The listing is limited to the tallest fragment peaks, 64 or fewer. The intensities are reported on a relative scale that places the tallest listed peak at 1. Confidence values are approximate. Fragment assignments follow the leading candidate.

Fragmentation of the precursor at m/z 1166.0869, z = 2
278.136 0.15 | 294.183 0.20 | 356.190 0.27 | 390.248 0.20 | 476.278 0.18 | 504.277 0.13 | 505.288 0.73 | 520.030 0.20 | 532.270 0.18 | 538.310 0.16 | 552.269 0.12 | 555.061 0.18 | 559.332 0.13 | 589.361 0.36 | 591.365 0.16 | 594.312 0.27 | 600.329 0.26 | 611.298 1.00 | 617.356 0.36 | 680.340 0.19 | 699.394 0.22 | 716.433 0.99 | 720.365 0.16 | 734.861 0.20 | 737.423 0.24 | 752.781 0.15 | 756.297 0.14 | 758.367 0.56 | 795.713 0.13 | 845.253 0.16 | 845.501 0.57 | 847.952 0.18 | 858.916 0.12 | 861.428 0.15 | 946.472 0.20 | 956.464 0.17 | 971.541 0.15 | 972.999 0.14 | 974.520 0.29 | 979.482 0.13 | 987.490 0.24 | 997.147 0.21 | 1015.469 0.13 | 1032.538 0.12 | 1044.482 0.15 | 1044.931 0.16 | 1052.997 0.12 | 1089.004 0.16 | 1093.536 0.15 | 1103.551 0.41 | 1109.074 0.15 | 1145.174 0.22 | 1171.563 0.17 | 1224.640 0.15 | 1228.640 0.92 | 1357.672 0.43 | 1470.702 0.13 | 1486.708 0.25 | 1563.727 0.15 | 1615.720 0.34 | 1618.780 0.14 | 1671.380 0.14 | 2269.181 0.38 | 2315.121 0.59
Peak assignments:
294.183,y2
611.298,y5
758.367,y6
1228.640,y10
1357.672,y11
1486.708,y12
1615.720,y13
1052.997,y17²⁺
504.277,b4
617.356,b5
716.433,b6
974.520,b8
1103.551,b9
734.861,y12-H2O²⁺
1044.482,y17-NH3²⁺
600.329,b5-NH3
699.394,b6-NH3
Best candidate: LIYNIVEEEPLM[Oxidation]LFTTDFK (almost certain, 99%)
Molecular formula: C109H167N21O33S | Precursor error: -7.0 ppm | Bond coverage: 10 of 18 | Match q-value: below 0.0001 | Protein's organism: Homo sapiens | Precursor neutral mass: 2330.159 Da

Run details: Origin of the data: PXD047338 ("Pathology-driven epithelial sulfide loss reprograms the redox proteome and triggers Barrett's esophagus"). The analysed material came from Homo sapiens. The sample: material: esophageal biopsy. Enzyme: trypsin. Data were collected on timsTOF Pro 2.